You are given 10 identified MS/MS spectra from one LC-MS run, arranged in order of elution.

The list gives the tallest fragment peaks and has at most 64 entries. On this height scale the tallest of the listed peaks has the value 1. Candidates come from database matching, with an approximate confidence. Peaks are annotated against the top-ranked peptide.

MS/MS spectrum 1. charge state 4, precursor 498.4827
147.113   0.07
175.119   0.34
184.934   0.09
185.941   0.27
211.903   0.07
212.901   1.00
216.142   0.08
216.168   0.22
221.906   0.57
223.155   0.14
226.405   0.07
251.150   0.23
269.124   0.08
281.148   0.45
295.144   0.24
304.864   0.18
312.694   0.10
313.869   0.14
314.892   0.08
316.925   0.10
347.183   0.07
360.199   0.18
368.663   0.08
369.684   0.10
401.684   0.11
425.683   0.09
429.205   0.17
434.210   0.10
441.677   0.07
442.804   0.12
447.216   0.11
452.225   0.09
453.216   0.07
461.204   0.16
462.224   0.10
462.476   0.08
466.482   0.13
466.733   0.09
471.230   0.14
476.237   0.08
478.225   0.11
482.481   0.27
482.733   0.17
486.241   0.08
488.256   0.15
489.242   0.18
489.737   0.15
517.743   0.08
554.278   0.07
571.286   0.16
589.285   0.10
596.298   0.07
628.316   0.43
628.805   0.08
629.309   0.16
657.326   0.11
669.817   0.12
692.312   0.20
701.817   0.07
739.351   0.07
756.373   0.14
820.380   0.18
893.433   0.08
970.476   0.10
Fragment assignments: 175.12: y1 +R; 360.20: y3 +AN; 488.26: y4 +Q; 692.31: y6 +GM(+15.99); 820.38: y7 +Q; 571.29: y10++ +ALH; 701.82: y12++ +M(+15.99)N; 251.15: b2 +HL; 452.23: b4 +NS; 589.29: b5 +H; 295.14: b5++; 368.66: b6++ +M(+15.99); 425.68: b7++ +N; 461.20: b8++ +A; 517.74: b9++ +L; 471.23: y4-NH3; 628.32: y6-CH4SO; 756.37: y7-CH4SO; 893.43: y8-CH4SO; 347.18: b3-H2O; 434.21: b4-H2O; 669.82: b12-H2O++; 223.16: a2; 482.48: p-CH4SO++++; 482.73: p-CH4SO++++ 13C
Possible sequences:
  HLNSHM(+15.99)NALHQGM(+15.99)QANR, 0.99
From protein: Glucose-6-phosphate 1-dehydrogenase X (G6pdx, Q00612); Organism: Mus musculus

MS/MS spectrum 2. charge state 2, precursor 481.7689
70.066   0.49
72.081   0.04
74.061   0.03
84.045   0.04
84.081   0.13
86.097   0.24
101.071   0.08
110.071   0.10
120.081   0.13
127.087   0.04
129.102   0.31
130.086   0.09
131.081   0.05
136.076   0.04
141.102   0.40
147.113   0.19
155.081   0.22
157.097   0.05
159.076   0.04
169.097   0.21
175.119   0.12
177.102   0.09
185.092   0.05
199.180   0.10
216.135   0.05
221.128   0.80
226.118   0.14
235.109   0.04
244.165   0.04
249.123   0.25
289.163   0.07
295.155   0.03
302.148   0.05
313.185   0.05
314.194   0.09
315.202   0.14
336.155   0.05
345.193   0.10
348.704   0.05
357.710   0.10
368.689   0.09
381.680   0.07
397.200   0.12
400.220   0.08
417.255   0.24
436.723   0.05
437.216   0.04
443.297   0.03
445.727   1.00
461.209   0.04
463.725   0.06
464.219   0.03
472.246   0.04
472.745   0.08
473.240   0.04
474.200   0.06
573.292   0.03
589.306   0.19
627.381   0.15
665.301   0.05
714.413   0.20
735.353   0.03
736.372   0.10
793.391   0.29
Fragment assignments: 147.11: y1 +K; 315.20: y3 +PA; 443.30: y4 +K; 627.38: y6 +PS; 314.19: y6++; 714.41: y7 +S; 357.71: y7++; 249.12: b2 +TF; 336.16: b3 +S; 129.10: y1-H2O; 130.09: y1-NH3; 348.70: y7-H2O++; 74.06: a1; 221.13: a2; 313.19: PSK internal; 400.22: SPSK internal; 70.07: imm(P); 84.08: imm(K-NH3); 120.08: imm(F)
Possible sequences:
  TFSPSKPAK, 0.98
From protein: Vacuolar fusion protein CCZ1 homolog (Ccz1, Q8C1Y8); Organism: Mus musculus
Probable second peptide in the scan: APGFGDNRK (2+), giving 169.10: b2; 226.12: b3; 417.26: y3; 589.31: y5; 736.37: y6; 793.39: y7

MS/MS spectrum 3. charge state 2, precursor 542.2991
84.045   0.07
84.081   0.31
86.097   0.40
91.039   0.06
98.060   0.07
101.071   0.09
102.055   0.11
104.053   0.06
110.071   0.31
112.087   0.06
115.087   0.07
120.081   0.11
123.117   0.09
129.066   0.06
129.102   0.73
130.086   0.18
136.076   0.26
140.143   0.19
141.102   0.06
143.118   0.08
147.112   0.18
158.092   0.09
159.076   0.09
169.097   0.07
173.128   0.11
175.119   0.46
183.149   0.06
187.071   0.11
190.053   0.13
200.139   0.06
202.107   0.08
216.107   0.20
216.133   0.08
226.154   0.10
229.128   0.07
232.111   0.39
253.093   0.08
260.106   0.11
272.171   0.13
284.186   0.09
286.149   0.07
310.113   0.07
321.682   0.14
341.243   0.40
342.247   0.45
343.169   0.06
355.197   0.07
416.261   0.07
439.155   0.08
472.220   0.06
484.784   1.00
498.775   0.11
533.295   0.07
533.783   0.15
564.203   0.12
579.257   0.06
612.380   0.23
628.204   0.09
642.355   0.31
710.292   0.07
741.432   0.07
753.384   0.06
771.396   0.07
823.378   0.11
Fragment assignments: 175.12: y1 +R; 416.26: y4 +IGA; 612.38: y6 +PV; 741.43: y7 +E; 484.78: y9++ +AR; 187.07: b2 +DA; 343.17: b3 +R; 472.22: b4 +E; 158.09: y1-NH3; 229.13: y2-NH3; 286.15: y3-NH3; 159.08: a2; 533.30: p-H2O++; 533.78: p-NH3++; 84.05: imm(E-H2O); 86.10: imm(L/I); 102.06: imm(E); 112.09: imm(R-NH3)
Possible sequences:
  DAREPVIGAR, 0.99
From protein: Chitinase domain-containing protein 1 (Chid1, Q922Q9); Organism: Mus musculus

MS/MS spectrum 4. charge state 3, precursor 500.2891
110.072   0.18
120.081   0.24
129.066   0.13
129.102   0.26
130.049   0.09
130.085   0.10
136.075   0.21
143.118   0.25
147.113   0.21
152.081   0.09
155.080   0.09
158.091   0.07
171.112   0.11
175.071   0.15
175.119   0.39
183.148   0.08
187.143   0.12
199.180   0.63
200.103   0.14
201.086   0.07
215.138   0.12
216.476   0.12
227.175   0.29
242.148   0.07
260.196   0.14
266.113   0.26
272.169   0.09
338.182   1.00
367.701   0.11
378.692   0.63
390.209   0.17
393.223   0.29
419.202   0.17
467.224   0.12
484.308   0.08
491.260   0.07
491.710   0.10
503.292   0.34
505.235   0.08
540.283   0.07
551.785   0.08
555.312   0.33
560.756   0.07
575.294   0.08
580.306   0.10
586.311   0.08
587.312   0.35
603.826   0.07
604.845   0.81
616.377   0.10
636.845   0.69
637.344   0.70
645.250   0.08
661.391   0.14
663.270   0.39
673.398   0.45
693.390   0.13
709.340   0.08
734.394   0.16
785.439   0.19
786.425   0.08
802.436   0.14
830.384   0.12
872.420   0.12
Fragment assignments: 175.12: y1 +R; 587.31: y11++; 636.85: y12++ +V; 693.39: y13++ +L; 227.18: b2 +LL; 158.09: y1-NH3; 555.31: y11-CH4SO++; 604.85: y12-CH4SO++; 661.39: y13-CH4SO++; 199.18: a2; 637.34: y12++ 13C
Possible sequences:
  LLVAARPTAVNM(+15.99)AR, 0.90
From protein: Methylthioribose-1-phosphate isomerase (Mri1, Q9CQT1); Organism: Mus musculus

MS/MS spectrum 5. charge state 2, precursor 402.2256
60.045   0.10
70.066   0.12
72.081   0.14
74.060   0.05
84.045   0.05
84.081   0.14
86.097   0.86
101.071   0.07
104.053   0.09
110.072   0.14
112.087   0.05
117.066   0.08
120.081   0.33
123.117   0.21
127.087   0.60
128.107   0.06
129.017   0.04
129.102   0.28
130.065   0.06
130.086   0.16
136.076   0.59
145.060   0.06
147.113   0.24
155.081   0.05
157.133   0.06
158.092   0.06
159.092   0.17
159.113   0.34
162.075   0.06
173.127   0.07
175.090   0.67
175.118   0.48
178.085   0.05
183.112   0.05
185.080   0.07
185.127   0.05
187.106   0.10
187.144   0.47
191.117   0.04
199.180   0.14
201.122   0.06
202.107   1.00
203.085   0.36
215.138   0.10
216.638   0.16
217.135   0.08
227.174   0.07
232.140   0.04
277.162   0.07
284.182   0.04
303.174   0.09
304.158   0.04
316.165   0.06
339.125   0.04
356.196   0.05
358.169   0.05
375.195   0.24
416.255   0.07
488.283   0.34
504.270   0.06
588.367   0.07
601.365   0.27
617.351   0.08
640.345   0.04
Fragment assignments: 175.12: y1 +R; 304.16: y2 +E; 375.20: y3 +A; 488.28: y4 +L; 601.37: y5 +I; 203.09: b2 +AM; 316.17: b3 +I; 158.09: y1-NH3; 358.17: y3-NH3; 175.09: a2; 84.05: imm(E-H2O); 86.10: imm(L/I); 104.05: imm(M); 112.09: imm(R-NH3)
Possible sequences:
  AMILAER, 0.98
From protein: Small ribosomal subunit protein mS34 (Mrps34, Q9JIK9); Organism: Mus musculus

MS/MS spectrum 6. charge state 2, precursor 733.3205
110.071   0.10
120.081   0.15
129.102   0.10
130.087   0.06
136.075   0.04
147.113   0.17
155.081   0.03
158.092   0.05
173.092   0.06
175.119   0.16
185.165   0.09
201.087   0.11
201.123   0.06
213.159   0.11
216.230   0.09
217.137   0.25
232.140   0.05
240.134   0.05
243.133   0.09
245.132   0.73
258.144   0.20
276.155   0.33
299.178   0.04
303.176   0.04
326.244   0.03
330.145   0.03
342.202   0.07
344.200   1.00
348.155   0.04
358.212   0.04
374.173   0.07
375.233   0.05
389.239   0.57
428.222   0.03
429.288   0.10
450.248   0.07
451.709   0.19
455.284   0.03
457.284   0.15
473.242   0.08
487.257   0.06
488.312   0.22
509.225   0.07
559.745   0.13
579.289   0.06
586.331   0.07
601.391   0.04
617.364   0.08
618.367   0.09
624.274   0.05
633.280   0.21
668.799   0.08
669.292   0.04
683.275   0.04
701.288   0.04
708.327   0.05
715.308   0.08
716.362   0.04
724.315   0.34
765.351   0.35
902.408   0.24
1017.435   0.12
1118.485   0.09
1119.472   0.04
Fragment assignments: 175.12: y1 +R; 232.14: y2 +G; 303.18: y3 +A; 450.25: y4 +F; 579.29: y5 +E; 708.33: y6 +E; 765.35: y7 +G; 902.41: y8 +H; 451.71: y8++; 1017.44: y9 +D; 509.23: y9++; 1118.49: y10 +T; 559.75: y10++; 633.28: y11++ +F; 668.80: y12++ +A; 201.09: b2 +EA; 348.16: b3 +F; 701.29: b6 +TDH; 158.09: y1-NH3; 374.17: y7-H2O++; 624.27: y11-H2O++; 330.15: b3-H2O; 683.28: b6-H2O; 173.09: a2; 724.32: p-H2O++; 110.07: imm(H); 120.08: imm(F)
Possible sequences:
  EAFTDHGEEFAGR, 0.99
From protein: unspecific monooxygenase (Cyp2c65, Q148B1); Organism: Mus musculus

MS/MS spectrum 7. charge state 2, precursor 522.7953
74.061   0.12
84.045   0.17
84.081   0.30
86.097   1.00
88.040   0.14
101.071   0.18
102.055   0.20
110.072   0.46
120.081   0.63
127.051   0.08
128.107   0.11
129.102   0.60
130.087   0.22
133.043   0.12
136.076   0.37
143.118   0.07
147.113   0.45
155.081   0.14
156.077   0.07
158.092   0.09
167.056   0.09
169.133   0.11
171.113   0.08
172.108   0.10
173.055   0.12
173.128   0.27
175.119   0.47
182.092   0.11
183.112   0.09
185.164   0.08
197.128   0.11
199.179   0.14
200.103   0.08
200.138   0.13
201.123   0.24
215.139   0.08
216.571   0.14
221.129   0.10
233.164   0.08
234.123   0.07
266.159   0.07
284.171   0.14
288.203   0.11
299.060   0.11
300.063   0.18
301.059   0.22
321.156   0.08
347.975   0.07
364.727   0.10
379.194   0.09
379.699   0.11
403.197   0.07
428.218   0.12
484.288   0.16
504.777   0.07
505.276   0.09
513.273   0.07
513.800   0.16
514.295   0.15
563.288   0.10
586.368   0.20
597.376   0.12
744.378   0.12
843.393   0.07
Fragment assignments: 147.11: y1 +K; 284.17: y2 +H; 484.29: y4 +SL; 597.38: y5 +L; 200.10: b2 +QA; 129.10: y1-H2O; 130.09: y1-NH3; 266.16: y2-H2O; 182.09: b2-H2O; 101.07: a1; 172.11: a2; 74.06: imm(T); 84.05: imm(Q-NH3); 84.08: imm(K-NH3); 86.10: imm(L/I); 110.07: imm(H); 120.08: imm(F)
Possible sequences:
  QATFLSLHK, 0.98
From protein: Death domain-containing protein CRADD (Cradd, O88843); Organism: Mus musculus

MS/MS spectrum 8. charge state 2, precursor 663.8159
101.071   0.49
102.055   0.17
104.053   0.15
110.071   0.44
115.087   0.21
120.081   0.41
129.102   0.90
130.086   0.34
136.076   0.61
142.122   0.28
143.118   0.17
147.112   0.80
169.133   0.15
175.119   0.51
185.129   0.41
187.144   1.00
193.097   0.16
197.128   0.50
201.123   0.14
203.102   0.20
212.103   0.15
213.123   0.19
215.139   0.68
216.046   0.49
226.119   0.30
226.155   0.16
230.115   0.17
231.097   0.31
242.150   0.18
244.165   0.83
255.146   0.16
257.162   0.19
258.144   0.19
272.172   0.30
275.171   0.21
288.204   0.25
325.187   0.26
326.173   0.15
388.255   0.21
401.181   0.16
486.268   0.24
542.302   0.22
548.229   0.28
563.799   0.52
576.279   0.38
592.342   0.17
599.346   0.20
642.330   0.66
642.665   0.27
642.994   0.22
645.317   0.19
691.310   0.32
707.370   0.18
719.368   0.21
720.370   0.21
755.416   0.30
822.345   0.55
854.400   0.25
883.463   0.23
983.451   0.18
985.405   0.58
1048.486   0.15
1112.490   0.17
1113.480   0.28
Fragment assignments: 147.11: y1 +K; 275.17: y2 +Q; 388.26: y3 +L; 592.34: y5 +GF; 707.37: y6 +D; 854.40: y7 +M(+15.99); 983.45: y8 +E; 1112.49: y9 +E; 215.14: b2 +IT; 129.10: y1-H2O; 130.09: y1-NH3; 257.16: y2-H2O; 258.14: y2-NH3; 1048.49: y9-CH4SO; 548.23: y9-NH3++; 197.13: b2-H2O; 326.17: b3-H2O; 187.14: a2; 101.07: imm(Q); 102.06: imm(E); 104.05: imm(M); 120.08: imm(F)
Possible sequences:
  ITEEM(+15.99)DGFLQK, 0.99
From protein: Phosphomannomutase 2 (Pmm2, Q9Z2M7); Organism: Mus musculus

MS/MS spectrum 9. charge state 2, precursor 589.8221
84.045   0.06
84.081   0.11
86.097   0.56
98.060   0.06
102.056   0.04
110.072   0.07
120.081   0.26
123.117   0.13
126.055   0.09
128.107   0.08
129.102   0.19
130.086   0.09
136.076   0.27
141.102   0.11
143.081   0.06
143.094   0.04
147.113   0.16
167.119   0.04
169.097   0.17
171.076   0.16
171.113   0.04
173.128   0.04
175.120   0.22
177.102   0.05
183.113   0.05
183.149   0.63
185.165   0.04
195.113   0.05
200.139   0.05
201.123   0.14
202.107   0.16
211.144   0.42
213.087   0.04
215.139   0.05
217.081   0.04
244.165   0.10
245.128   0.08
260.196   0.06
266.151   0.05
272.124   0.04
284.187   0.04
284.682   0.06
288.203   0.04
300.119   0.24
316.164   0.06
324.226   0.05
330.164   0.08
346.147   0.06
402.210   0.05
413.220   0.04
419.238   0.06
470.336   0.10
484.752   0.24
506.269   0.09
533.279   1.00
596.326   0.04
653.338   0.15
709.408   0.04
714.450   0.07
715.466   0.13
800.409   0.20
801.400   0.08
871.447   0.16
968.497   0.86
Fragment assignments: 175.12: y1 +R; 419.24: y3 +PF; 506.27: y4 +S; 653.34: y5 +F; 800.41: y6 +F; 871.45: y7 +A; 968.50: y8 +P; 484.75: y8++; 533.28: y9++ +P; 211.14: b2 +LP; 402.21: y3-NH3; 183.15: a2; 141.10: PA-CO internal; 167.12: PP-CO internal; 169.10: PA internal; 195.11: PP internal; 245.13: PF internal; 266.15: PPA internal; 316.16: PAF internal; 413.22: PPAF internal; 86.10: imm(L/I); 120.08: imm(F)
Possible sequences:
  LPPAFFSPFR, 0.99
From protein: Calpain-13 (Capn13, Q3UW68); Organism: Mus musculus

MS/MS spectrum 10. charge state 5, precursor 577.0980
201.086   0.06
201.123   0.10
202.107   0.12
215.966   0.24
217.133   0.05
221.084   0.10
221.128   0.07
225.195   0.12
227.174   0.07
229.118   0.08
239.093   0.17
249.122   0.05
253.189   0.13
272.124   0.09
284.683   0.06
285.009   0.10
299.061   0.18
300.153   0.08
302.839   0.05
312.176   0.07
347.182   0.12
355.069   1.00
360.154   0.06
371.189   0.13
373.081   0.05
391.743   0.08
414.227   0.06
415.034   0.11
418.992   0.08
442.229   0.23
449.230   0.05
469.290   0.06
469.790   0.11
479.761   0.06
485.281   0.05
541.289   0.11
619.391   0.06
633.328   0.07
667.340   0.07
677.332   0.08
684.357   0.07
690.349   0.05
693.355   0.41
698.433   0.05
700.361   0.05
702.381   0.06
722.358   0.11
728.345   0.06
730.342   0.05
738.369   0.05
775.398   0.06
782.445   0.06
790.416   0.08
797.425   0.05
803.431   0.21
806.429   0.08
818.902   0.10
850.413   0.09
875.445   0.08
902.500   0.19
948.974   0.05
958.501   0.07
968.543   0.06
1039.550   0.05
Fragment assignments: 312.18: y2 +HR; 449.23: y3 +H; 693.36: y5 +PF; 347.18: y5++; 806.43: y6 +L; 818.90: y13++; 875.45: y14++ +I; 948.97: y15++ +F; 690.35: y17+++ +AT; 738.37: y19+++ +SG; 272.12: b3 +AAE; 371.19: b4 +V; 442.23: b5 +A; 541.29: b6 +V; 790.42: b16-NH3++; 414.23: a5; 300.15: AEV internal
Possible sequences:
  AAEVAVQSGATFITHLFNAM(+15.99)LPFHHR, 0.99
From protein: N-acetylglucosamine-6-phosphate deacetylase (Amdhd2, Q8JZV7); Organism: Mus musculus

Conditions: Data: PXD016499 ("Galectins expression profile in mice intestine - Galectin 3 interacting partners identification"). Sampled organism(s): Mus musculus. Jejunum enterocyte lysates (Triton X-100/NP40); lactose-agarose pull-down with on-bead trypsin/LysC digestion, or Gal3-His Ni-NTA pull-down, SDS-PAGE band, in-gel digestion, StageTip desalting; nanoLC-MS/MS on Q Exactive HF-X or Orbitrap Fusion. Recorded for this sample: strain: C57BL/6; material: jejunum enterocytes. The protease here was trypsin. Fragmentation method: HCD.